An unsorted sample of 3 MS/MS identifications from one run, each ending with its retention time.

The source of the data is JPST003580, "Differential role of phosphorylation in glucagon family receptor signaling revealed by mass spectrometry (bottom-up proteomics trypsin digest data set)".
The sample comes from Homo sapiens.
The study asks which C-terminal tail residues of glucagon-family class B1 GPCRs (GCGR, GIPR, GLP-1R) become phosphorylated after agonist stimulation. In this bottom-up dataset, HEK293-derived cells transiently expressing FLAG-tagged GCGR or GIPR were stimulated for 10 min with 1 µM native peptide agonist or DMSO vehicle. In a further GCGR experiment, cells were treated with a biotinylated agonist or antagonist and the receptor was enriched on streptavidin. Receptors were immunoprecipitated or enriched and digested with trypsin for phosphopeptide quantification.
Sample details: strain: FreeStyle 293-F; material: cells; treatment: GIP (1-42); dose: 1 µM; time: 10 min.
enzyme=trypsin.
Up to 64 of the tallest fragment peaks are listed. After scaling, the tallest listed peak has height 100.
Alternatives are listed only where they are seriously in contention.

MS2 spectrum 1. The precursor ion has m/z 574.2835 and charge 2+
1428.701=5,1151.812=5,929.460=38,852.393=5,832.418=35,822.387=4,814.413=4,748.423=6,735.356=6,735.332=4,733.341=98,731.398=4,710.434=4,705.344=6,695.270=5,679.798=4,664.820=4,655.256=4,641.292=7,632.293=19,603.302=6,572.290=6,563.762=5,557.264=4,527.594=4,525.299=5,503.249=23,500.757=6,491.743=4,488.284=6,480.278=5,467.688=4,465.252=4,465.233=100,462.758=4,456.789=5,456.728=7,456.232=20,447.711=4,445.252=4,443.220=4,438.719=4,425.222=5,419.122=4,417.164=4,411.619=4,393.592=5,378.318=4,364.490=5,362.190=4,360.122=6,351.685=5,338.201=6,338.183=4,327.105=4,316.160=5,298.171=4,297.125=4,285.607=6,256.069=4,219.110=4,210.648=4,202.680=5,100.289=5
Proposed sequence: FAPVTEEQAR (near certain)
Annotation: y4 = 503.249, y5 = 632.293, y6 = 733.341, y8 = 929.460, y8²⁺ = 465.233, y9²⁺ = 500.757, b2 = 219.110, b3 = 316.160, y8-H2O²⁺ = 456.232, y9-H2O²⁺ = 491.743, internal PVT = 298.171
Retention time: 68.9 min

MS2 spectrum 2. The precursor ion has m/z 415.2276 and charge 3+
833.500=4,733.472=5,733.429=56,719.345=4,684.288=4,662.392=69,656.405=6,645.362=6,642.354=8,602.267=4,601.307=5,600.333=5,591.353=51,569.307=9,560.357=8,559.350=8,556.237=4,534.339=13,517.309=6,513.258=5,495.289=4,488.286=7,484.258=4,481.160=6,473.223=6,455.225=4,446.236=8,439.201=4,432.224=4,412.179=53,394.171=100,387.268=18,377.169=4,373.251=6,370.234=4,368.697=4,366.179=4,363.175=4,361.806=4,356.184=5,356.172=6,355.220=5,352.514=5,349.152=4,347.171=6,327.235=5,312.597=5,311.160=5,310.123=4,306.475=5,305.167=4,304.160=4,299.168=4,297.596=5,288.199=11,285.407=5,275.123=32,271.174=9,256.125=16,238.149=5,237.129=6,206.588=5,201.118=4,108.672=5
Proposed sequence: HHHVAAGFVLR (near certain)
Annotation: y2 = 288.199, y3 = 387.268, y4 = 534.339, y5 = 591.353, y6 = 662.392, y7 = 733.429, b2 = 275.123, b3 = 412.179, b4²⁺ = 256.125, y2-NH3 = 271.174, y4-NH3 = 517.309, y6-NH3 = 645.362, b3-H2O = 394.171, internal VAAG = 299.168, internal GFV = 304.160
Retention time: 23.1 min

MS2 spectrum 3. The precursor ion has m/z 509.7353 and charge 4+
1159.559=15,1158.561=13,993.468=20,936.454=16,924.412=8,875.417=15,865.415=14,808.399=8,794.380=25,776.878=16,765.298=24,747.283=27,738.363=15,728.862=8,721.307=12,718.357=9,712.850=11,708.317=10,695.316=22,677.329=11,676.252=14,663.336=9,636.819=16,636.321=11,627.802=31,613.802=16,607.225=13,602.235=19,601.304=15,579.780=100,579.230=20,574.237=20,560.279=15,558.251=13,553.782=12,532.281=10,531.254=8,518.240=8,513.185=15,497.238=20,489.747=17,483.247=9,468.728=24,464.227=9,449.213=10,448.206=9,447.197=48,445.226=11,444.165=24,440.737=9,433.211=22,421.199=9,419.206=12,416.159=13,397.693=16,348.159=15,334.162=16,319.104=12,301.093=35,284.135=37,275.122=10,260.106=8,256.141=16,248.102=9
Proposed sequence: ASC[+57.0215]PWYLPWHHHVAAGF (near certain)
Annotation: y6 = 601.304, y7 = 738.363, y8 = 875.417, y9²⁺ = 531.254, y10 = 1158.561, y10²⁺ = 579.780, y11²⁺ = 636.321, b3 = 319.104, b4 = 416.159, b5 = 602.235, b6 = 765.298, b3-H2O = 301.093, b6-H2O = 747.283, a5 = 574.237, internal PWH = 421.199, internal C[+57.0215]PW = 444.165, internal HHVA = 445.226, internal PWY = 447.197, internal PWHH = 558.251, internal C[+57.0215]PWY = 607.225, internal PWHHH = 695.316, internal PWHHHV = 794.380, y11²⁺ iso1 = 636.819, y10 iso1 = 1159.559
Retention time: 53.6 min